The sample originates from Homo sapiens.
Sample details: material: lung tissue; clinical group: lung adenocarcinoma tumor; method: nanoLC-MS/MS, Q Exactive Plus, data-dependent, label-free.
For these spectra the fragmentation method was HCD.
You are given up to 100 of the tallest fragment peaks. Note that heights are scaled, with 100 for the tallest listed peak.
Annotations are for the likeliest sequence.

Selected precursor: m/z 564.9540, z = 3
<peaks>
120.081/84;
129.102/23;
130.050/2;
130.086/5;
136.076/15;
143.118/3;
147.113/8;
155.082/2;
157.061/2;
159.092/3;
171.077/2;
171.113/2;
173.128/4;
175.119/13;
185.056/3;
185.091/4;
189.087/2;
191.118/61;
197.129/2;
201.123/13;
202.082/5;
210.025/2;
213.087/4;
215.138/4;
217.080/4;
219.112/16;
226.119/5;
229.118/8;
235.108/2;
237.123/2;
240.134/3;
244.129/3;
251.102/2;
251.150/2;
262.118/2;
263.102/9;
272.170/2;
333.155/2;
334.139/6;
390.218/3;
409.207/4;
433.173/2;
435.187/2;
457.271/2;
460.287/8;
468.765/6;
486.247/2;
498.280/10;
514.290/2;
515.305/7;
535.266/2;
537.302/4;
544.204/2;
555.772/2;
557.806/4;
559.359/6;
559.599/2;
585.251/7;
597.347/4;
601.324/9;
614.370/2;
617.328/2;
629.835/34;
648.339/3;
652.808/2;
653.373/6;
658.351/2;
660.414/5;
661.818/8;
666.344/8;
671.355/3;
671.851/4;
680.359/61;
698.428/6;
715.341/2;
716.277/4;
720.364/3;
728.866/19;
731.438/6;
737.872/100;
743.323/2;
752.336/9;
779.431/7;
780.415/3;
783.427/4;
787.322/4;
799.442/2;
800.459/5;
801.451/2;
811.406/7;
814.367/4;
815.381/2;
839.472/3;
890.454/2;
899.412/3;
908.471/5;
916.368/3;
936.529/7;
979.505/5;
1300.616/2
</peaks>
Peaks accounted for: 120.081 immonium F; 159.092 immonium W; 175.119 y1; 185.091 internal PS; 189.087 internal DT-CO; 191.118 a2; 197.129 internal VP; 202.082 internal SN; 217.080 internal DT; 219.112 b2; 235.108 internal FD-CO; 263.102 internal FD; 334.139 b3; 435.187 b4; 457.271 y7 2+; 498.280 y4-NH3; 514.290 y8 2+; 515.305 y4; 557.806 y9 2+; 597.347 y5-NH3; 601.324 y10 2+; 614.370 y5; 629.835 y11 2+; 671.355 y12-H2O 2+; 671.851 y12-NH3 2+; 680.359 y12 2+; 728.866 y13-H2O 2+; 737.872 y13 2+; 783.427 y6-NH3; 811.406 y14 2+
ID: AFDTGSSNLWVPSRR - near certain
Formula: C74H113N23O23 | Bonds covered: 11 of 14 | Stretches of unproven order: L9-W10, P12-R14